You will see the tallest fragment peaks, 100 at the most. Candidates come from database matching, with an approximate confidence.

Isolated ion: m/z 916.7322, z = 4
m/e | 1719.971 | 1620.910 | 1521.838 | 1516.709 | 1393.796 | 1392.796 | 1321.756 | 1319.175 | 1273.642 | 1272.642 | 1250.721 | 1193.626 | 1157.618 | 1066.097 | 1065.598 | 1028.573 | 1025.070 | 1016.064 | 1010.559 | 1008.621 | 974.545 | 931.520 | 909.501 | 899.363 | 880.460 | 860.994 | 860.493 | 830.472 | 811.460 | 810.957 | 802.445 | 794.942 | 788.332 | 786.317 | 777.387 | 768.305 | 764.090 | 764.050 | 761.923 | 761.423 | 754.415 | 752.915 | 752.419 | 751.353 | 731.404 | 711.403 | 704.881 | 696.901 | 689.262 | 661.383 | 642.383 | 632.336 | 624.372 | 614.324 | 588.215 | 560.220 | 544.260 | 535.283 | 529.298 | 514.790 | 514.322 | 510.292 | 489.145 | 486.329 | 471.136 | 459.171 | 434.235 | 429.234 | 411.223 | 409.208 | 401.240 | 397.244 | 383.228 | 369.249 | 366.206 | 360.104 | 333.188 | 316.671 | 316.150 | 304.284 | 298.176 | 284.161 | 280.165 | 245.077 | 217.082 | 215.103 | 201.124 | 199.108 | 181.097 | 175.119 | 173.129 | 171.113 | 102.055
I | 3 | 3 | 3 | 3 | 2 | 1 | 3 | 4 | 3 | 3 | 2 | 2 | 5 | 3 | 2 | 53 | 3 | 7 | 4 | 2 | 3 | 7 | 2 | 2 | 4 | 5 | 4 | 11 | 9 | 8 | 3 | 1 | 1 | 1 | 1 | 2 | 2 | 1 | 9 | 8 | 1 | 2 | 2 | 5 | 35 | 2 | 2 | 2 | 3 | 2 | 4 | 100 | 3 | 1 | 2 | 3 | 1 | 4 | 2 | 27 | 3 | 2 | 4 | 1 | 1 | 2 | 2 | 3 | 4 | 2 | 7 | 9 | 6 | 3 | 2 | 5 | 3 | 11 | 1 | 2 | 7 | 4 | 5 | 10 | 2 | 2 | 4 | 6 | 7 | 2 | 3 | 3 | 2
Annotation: 175.12 [y(1)], 333.19 [y(3)], 434.24 [y(4)], 535.28 [y(5)], 632.34 [y(6)], 316.67 [y(6)++], 731.40 [y(7)], 366.21 [y(7)++], 830.47 [y(8)], 931.52 [y(9)], 1028.57 [y(10)], 514.79 [y(10)++], 1157.62 [y(11)], 1272.64 [y(12)], 1516.71 [y(14)], 201.12 [b(2)], 401.24 [b(4)], 514.32 [b(5)], 642.38 [b(6)], 1008.62 [b(9)], 1250.72 [b(11)], 1321.76 [b(12)], 661.38 [b(12)++], 1392.80 [b(13)], 696.90 [b(13)++], 1521.84 [b(14)], 761.42 [b(14)++], 1620.91 [b(15)], 810.96 [b(15)++], 1719.97 [b(16)], 860.49 [b(16)++], 974.55 [b(18)++], 1025.07 [b(19)++], 614.32 [y(6)-H2O], 1010.56 [y(10)-H2O], 284.16 [b(3)-H2O], 383.23 [b(4)-H2O], 624.37 [b(6)-H2O], 752.42 [b(14)-H2O++], 752.92 [b(14)-NH3++], 802.45 [b(15)-NH3++], 1016.06 [b(19)-H2O++], 1065.60 [b(20)-H2O++], 1066.10 [b(20)-NH3++], 173.13 [a(2)], 486.33 [a(5)], 171.11 [internal-PT-CO], 181.10 [internal-PT-H2O], 199.11 [internal-PT], 215.10 [internal-VD], 217.08 [internal-DE-CO], 245.08 [internal-DE], 280.17 [internal-PTV-H2O], 298.18 [internal-PTV], 316.15 [internal-TVD], 360.10 [internal-DED], 397.24 [internal-PTVV], 429.23 [internal-VDLT], 459.17 [internal-VDED], 489.15 [internal-DEDE], 102.06 [Imm-E], 761.92 [b(14)++ M+1], 811.46 [b(15)++ M+1], 860.99 [b(16)++ M+1], 1273.64 [y(12) M+1]
Best candidate: ISTVIQPLRQNAAEVVDLTVDEDEPTVVPTTSAR
Estimated confidence: very high
Elemental formula: C157H263N43O57; Monoisotopic mass: 3662.9003 Da; Bond coverage: 25 of 33; Measured neutral mass: 3662.900 Da; Order not fixed by the main ion series: I1-S2, T3-V4, P7-R9, Q10-N11, D17-L18, D21-E22, S32-A33

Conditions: Sample source (organism): Homo sapiens. The proteins were cleaved with trypsin. The method of fragmentation was HCD.